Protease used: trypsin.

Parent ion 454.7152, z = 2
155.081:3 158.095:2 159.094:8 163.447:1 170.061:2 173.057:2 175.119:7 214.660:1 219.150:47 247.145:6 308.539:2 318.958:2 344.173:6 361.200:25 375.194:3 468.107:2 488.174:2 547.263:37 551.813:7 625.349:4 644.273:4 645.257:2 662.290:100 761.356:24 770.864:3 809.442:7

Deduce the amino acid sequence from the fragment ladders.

The precursor at m/z 454.7152, charge 2+, has a neutral mass of 907.416 Da.

Beginning at water plus a proton (19.018), read the y ions from the C-terminus:
y1 175.119: +156.101 = R
y2 361.200: +186.081 = W
y ion 547.263: +186.063 = maybe W, or A + D, or E + G; order not shown
y ion 662.290: +115.027 = D
y ion 761.356: +99.066 = V
From the last y ion to the intact peptide (MH+): 147.07 = F

Combined: FVD[gap 186.063]WR. These steps give only the mass of each gap.

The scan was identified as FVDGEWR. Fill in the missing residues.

GE accounts for the 186.063 gap (calc. 186.064).
Calculated mass 907.419 Da; observed 907.416 Da.

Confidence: confident, 99%
Peaks accounted for: y5 at 662.29; a2 at 219.15; y4 at 547.26; y2 at 361.20; y6 at 761.36; immonium W at 159.09; y1 at 175.12; b2 at 247.15; y2-NH3 at 344.17; y5-NH3 at 645.26; y1-NH3 at 158.10; int. DG at 173.06